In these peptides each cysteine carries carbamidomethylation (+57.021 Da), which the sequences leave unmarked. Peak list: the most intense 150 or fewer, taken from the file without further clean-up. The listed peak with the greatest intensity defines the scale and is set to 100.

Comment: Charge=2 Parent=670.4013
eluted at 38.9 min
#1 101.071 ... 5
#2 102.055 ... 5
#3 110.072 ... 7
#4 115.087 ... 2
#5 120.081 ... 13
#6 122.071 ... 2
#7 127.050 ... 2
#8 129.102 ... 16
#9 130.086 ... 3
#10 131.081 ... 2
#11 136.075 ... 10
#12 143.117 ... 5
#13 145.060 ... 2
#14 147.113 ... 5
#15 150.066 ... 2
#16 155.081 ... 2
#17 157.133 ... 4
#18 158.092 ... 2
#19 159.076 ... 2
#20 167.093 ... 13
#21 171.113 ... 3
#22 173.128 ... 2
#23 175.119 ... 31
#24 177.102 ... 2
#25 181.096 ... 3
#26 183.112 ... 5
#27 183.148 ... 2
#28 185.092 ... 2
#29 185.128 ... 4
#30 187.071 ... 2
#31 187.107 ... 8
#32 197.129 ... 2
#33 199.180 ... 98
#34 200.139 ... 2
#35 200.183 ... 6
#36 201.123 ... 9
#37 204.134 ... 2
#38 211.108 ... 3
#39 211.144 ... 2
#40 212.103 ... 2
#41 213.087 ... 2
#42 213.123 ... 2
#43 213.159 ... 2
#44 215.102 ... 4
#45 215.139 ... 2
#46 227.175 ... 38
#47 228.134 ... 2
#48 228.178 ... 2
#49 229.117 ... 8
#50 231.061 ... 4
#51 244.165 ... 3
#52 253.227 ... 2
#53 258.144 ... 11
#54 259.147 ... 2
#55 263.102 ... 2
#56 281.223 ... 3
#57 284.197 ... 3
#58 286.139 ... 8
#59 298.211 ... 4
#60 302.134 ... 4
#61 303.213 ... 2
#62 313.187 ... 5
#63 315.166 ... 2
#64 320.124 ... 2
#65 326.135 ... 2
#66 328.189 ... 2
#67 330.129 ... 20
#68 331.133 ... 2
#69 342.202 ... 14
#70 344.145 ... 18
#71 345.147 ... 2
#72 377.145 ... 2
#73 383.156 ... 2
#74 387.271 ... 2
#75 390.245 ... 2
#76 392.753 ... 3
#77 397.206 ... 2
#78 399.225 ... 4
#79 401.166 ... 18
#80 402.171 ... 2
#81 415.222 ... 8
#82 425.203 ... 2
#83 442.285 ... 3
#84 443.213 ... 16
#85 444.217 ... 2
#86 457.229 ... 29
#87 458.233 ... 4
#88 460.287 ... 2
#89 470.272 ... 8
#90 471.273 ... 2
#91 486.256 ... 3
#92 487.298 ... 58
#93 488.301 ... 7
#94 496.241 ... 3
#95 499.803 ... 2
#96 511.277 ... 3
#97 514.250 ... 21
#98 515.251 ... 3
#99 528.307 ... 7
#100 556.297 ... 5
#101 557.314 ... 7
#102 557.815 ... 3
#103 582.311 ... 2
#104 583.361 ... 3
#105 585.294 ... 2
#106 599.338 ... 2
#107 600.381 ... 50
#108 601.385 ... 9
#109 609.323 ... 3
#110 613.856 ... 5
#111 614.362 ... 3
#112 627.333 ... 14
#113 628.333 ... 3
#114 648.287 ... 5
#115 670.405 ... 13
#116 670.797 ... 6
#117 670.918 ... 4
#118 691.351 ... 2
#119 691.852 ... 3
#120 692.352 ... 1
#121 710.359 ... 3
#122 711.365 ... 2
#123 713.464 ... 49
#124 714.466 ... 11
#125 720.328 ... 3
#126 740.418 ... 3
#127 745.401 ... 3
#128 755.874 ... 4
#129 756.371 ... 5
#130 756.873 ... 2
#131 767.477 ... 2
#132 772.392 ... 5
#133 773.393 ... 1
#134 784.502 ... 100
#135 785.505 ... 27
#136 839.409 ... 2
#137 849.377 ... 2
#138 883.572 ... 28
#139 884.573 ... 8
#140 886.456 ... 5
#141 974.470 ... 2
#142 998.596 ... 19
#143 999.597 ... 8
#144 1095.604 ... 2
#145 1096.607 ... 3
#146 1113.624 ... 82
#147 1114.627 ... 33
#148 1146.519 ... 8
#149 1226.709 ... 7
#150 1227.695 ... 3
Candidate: IIDDVAILPSKR [confident]
Mass error: +0.7 ppm | Backbone bonds with an ion: 11 of 11 | Protein match: 40S ribosomal protein S17 (PTTT1_LOCUS51607, A0A8J9X8E5) | Protein's organism: Phaeodactylum tricornutum | Residues whose order the peaks leave open: none
Peak annotations: y1+ +R = 175.119, y2+ +K = 303.213, y3+ +S = 390.245, y4+ +P = 487.298, y5+ +L = 600.381, y6+ +I = 713.464, y7+ +A = 784.502, y7++ = 392.753, y8+ +V = 883.572, y8++ = 442.285, y9+ +D = 998.596, y9++ = 499.803, y10+ +D = 1113.624, y10++ = 557.314, y11+ +I = 1226.709, y11++ = 613.856, b2+ +II = 227.175, b3+ +D = 342.202, b4+ +D = 457.229, b5+ +V = 556.297, b6+ +A = 627.333, b7+ +I = 740.418, y1-NH3+ = 158.092, y4-NH3+ = 470.272, y5-NH3+ = 583.361, y7-NH3+ = 767.477, y10-H2O+ = 1095.604, y10-NH3+ = 1096.607, b6-H2O+ = 609.323, a2+ = 199.180, a6+ = 599.338, internal-VA-CO = 143.117, internal-AI-CO = 157.133, internal-VA = 171.113, internal-LP-CO = 183.148, internal-PS = 185.092, internal-AI = 185.128, internal-DV-CO = 187.107, internal-ID-CO = 201.123, internal-LP = 211.144, internal-DV = 215.102, internal-ID = 229.117, internal-DD = 231.061, internal-VAI = 284.197, internal-DVA = 286.139, internal-AIL = 298.211, internal-PSK = 313.187, internal-DDV = 330.129, internal-IDD = 344.145, internal-DVAI = 399.225, internal-DDVA = 401.166, internal-IDDV = 443.213, a2+ isotope = 200.183, b2+ isotope = 228.178, internal-DDV isotope = 331.133, internal-IDD isotope = 345.147, internal-DDVA isotope = 402.171, internal-IDDV isotope = 444.217, b4+ isotope = 458.233, y4-NH3+ isotope = 471.273, y4+ isotope = 488.301, y10++ isotope = 557.815, y5+ isotope = 601.385, y11++ isotope = 614.362, b6+ isotope = 628.333, y6+ isotope = 714.466, y7+ isotope = 785.505, y8+ isotope = 884.573, y9+ isotope = 999.597, y10+ isotope = 1114.627

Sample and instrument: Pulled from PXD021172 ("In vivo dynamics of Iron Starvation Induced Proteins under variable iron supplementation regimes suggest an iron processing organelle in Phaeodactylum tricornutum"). The sample was taken from Phaeodactylum tricornutum. The study follows the in vivo localisation of fluorescently tagged iron starvation induced proteins in the diatom Phaeodactylum tricornutum under different iron sources and iron status. A global proteomic analysis compared iron-deficient cells with iron-deficient cells exposed to the siderophore-analogue gallium-desferrichrome (Ga(III)-DFCH) to identify cellular responses to siderophores. The proteins were cleaved with trypsin. Instrument used: Q Exactive Plus.